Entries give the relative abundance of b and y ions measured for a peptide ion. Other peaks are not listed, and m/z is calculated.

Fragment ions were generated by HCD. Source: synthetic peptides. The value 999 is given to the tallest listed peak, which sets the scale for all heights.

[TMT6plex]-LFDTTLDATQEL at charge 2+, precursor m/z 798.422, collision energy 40
132.102 = 230 [y1]
261.145 = 30 [y2]
343.254 = 430 [b1]
490.323 = 240 [b2]
605.350 = 999 [b3]
706.397 = 519 [b4]
807.445 = 929 [b5]
920.529 = 170 [b6]
1035.556 = 879 [b7]
1106.593 = 130 [b8]

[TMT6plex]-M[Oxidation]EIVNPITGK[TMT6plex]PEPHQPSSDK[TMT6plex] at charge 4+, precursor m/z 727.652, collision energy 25
381.713 = 111 [y5++]
562.799 = 666 [y8++]
673.376 = 222 [b14+++]
716.063 = 999 [b15+++]
762.419 = 777 [y5]
779.457 = 222 [b10++]
892.505 = 666 [b12++]
933.510 = 222 [y13++]
1009.561 = 111 [b14++]
1073.590 = 111 [b15++]

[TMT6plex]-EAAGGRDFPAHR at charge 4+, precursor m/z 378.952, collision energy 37
156.593 = 20 [y2++]
175.119 = 579 [y1]
240.638 = 30 [y4++]
312.178 = 210 [y2]
359.213 = 310 [b1]
383.215 = 240 [y3]
430.250 = 300 [b2]
443.733 = 999 [b7++]
478.246 = 10 [y8++]
480.268 = 150 [y4]
506.757 = 70 [y9++]
517.267 = 110 [b8++]
542.276 = 30 [y10++]
565.793 = 10 [b9++]
615.330 = 50 [b5]
627.336 = 50 [y5]
742.363 = 30 [y6]

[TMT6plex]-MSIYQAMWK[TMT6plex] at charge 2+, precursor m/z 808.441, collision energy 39
361.211 = 480 [b1]
376.276 = 909 [y1]
448.243 = 999 [b2]
561.327 = 599 [b3]
562.355 = 649 [y2]
693.396 = 420 [y3]
724.390 = 470 [b4]
764.433 = 509 [y4]
852.449 = 629 [b5]
892.491 = 180 [y5]
923.486 = 589 [b6]
1054.526 = 340 [b7]
1055.555 = 490 [y6]
1255.671 = 230 [y8]

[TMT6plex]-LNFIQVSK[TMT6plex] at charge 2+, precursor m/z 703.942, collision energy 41
343.254 = 629 [b1]
376.276 = 380 [y1]
457.297 = 999 [b2]
463.308 = 779 [y2]
562.376 = 450 [y3]
604.366 = 969 [b3]
690.435 = 509 [y4]
717.450 = 529 [b4]
803.519 = 260 [y5]
845.508 = 629 [b5]
944.577 = 170 [b6]
950.587 = 120 [y6]
1031.609 = 60 [b7]
1064.630 = 140 [y7]

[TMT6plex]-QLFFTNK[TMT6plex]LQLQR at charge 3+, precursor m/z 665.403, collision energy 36
120.081 = 320 [immonium F]
175.119 = 999 [y1]
303.178 = 113 [y2]
358.229 = 867 [b1]
416.262 = 170 [y3]
471.313 = 622 [b2]
507.835 = 94 [y6++]
544.320 = 226 [y4]
564.856 = 132 [y7++]
615.380 = 151 [y8++]
618.381 = 565 [b3]
657.404 = 207 [y5]
669.403 = 641 [b7++]
688.914 = 264 [y9++]
725.945 = 490 [b8++]
762.448 = 490 [y10++]
765.450 = 302 [b4]
789.974 = 886 [b9++]
818.990 = 698 [y11++]
846.516 = 320 [b10++]
866.497 = 113 [b5]
910.545 = 679 [b11++]
980.540 = 151 [b6]
1014.662 = 57 [y6]
1128.705 = 75 [y7]
1229.753 = 151 [y8]
1376.821 = 132 [y9]
1523.890 = 94 [y10]
1636.974 = 57 [y11]

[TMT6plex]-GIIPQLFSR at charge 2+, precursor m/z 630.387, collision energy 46
175.119 = 340 [y1]
262.151 = 80 [y2]
287.192 = 480 [b1]
400.276 = 779 [b2]
409.219 = 50 [y3]
513.360 = 999 [b3]
522.303 = 50 [y4]
610.413 = 20 [b4]
650.362 = 20 [y5]
738.471 = 260 [b5]
747.415 = 250 [y6]
851.555 = 20 [b6]
860.499 = 50 [y7]
973.583 = 20 [y8]

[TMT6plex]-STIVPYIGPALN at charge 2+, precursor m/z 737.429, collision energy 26
133.061 = 40 [y1]
246.145 = 150 [y2]
414.235 = 280 [y4]
418.250 = 30 [b2]
471.256 = 380 [y5]
531.334 = 320 [b3]
584.340 = 120 [y6]
630.402 = 999 [b4]
727.455 = 20 [b5]
844.456 = 150 [y8]
890.518 = 659 [b6]
943.525 = 20 [y9]
1003.603 = 989 [b7]
1060.624 = 789 [b8]
1228.714 = 160 [b10]

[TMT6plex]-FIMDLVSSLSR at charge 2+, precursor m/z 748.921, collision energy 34
175.119 = 363 [y1]
377.239 = 545 [b1]
490.323 = 272 [b2]
549.299 = 182 [y5]
621.363 = 91 [b3]
736.390 = 999 [b4]
761.452 = 908 [y7]
849.474 = 363 [b5]
948.543 = 272 [b6]
1007.519 = 363 [y9]
1035.575 = 91 [b7]
1120.603 = 363 [y10]

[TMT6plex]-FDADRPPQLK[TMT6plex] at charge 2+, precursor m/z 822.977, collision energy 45
376.276 = 559 [y1]
377.239 = 270 [b1]
406.266 = 50 [y5++]
484.316 = 90 [y6++]
489.360 = 340 [y2]
492.266 = 999 [b2]
563.303 = 220 [b3]
577.348 = 60 [y8++]
617.418 = 160 [y3]
678.330 = 859 [b4]
714.471 = 470 [y4]
811.524 = 719 [y5]
834.431 = 150 [b5]
967.625 = 160 [y6]
1028.536 = 30 [b7]
1153.689 = 130 [y8]
1156.595 = 30 [b8]
1269.679 = 50 [b9]

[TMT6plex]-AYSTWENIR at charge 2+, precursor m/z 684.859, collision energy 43
175.119 = 999 [y1]
288.203 = 220 [y2]
301.207 = 729 [b1]
402.246 = 460 [y3]
464.271 = 390 [b2]
531.289 = 70 [y4]
551.303 = 460 [b3]
652.350 = 739 [b4]
717.368 = 120 [y5]
818.416 = 100 [y6]
838.430 = 270 [b5]
905.448 = 130 [y7]
967.472 = 230 [b6]
1068.511 = 150 [y8]
1081.515 = 120 [b7]

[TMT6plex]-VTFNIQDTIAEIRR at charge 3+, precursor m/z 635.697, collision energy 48
175.119 = 999 [y1]
222.656 = 110 [y3++]
287.177 = 10 [y4++]
322.696 = 40 [y5++]
329.239 = 649 [b1]
331.220 = 30 [y2]
379.238 = 30 [y6++]
429.761 = 90 [y7++]
430.286 = 959 [b2]
444.304 = 70 [y3]
573.347 = 20 [y4]
577.355 = 509 [b3]
644.384 = 70 [y5]
691.398 = 759 [b4]
757.468 = 20 [y6]
804.482 = 80 [b5]
858.516 = 30 [y7]
932.540 = 10 [b6]
1047.567 = 20 [b7]

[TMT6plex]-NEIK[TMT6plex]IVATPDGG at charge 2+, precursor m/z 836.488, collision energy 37
248.088 = 70 [y3]
344.213 = 100 [b1]
345.140 = 500 [y4]
446.188 = 70 [y5]
473.256 = 270 [b2]
578.379 = 999 [b6++]
586.340 = 200 [b3]
613.897 = 959 [b7++]
664.421 = 619 [b8++]
770.461 = 380 [b10++]
943.598 = 370 [b4]
1056.682 = 360 [b5]
1086.636 = 70 [y9]
1155.750 = 320 [b6]
1226.787 = 200 [b7]
1327.835 = 100 [b8]

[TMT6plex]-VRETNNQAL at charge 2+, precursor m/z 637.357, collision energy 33
132.102 = 50 [y1]
203.139 = 60 [y2]
329.239 = 30 [b1]
415.240 = 20 [b5++]
472.262 = 150 [b6++]
485.340 = 20 [b2]
536.291 = 999 [b7++]
571.809 = 929 [b8++]
614.382 = 40 [b3]
829.473 = 30 [b5]
943.516 = 70 [b6]
945.475 = 20 [y8]
1071.574 = 50 [b7]
1142.612 = 10 [b8]